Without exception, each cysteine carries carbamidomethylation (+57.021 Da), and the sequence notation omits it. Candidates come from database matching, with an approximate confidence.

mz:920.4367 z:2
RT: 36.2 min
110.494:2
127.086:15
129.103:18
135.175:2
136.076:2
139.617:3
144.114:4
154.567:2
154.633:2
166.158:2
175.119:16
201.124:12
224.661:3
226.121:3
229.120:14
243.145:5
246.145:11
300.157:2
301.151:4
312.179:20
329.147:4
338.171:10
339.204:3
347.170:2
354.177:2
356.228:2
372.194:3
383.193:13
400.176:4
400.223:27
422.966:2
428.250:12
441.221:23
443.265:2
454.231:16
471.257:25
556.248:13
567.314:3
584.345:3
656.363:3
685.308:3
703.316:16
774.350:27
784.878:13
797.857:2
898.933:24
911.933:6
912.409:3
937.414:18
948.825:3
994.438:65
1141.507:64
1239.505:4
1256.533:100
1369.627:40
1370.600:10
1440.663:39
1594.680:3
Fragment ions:
175.119  y1
312.179  y2
441.221  y3
556.248  y4
703.316  y5
774.350  y6
937.414  y7
994.438  y8
1141.507  y9
1256.533  y10
1369.627  y11
685.308  y11 2+
1440.663  y12
229.120  b2
400.223  b3
471.257  b4
584.345  b5
1239.505  y10-NH3
383.193  b3-NH3
454.231  b4-NH3
567.314  b5-NH3
201.124  a2
443.265  a4
911.933  parent-NH3 2+
243.145  int(K[Carbamyl]A)
300.157  int(AID)
301.151  int(EK[Carbamyl])
356.228  int(K[Carbamyl]AI)
136.076  imm. Y
Hits: {"VEK[Carbamyl]AIDFGYAFDEHR": "85%"}
Mods: carbamylation on K3
Formula: C83H118N22O26
Matched intensity: 77%
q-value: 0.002
Measured neutral mass: 1838.859 Da
Order taken from the database: V1-E2

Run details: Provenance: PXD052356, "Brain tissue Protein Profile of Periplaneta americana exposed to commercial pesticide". The sample under study is from Periplaneta americana. Experimental condition: material: brain tissue; treatment: commercial pesticide (Laxman Rekha). Peptides were generated by digestion with trypsin. Measured on Q Exactive (HCD).